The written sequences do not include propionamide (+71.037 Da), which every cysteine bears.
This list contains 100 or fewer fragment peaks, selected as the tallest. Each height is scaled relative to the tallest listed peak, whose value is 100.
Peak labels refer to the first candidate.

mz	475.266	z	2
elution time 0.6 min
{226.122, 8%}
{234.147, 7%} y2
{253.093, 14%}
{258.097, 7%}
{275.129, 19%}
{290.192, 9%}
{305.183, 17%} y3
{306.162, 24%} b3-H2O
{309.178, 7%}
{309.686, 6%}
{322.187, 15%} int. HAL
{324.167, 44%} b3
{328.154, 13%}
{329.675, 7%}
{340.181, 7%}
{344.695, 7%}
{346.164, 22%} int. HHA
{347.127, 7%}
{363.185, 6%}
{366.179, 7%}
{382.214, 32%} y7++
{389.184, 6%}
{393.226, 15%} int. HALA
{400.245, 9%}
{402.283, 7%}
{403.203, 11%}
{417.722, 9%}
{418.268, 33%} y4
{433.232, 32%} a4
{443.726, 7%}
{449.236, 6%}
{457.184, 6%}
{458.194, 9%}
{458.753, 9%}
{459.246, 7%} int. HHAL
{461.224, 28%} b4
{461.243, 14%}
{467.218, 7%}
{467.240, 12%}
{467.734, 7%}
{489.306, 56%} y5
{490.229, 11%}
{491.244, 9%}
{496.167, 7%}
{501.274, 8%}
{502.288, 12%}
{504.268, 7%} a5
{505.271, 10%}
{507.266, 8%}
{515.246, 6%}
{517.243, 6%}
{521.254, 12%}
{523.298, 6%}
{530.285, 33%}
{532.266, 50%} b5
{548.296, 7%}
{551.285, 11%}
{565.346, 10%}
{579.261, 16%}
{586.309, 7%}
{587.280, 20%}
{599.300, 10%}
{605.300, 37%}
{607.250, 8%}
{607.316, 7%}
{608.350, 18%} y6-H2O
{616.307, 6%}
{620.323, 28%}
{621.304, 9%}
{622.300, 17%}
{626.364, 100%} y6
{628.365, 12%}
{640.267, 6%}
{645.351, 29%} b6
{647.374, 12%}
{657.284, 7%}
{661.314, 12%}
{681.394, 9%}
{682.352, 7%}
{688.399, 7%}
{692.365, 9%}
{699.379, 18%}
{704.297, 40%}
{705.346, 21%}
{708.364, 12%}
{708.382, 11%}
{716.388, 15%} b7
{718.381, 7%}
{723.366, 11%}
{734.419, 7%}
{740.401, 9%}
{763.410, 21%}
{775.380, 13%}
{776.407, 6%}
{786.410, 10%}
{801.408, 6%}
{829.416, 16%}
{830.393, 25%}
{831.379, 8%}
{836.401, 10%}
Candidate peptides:
* SVHHALASK, probability 99%
Share of listed intensity explained: 38% | Cleavages seen: 6 of 8 | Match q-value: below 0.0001 | Protein match: PH and SEC7 domain-containing protein 3 (PSD3, Q9NYI0) | Protein's organism: Homo sapiens | Neutral mass: 948.517 Da | Order taken from the database: S1-V2, S8-K9

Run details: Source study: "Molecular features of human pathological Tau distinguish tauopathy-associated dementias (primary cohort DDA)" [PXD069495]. The sample derives from Homo sapiens. The sample: material: cerebral cortex; clinical group: Alzheimer disease; extract: sarkosyl-insoluble fraction. Digested with trypsin. MS/MS acquired on timsTOF Pro.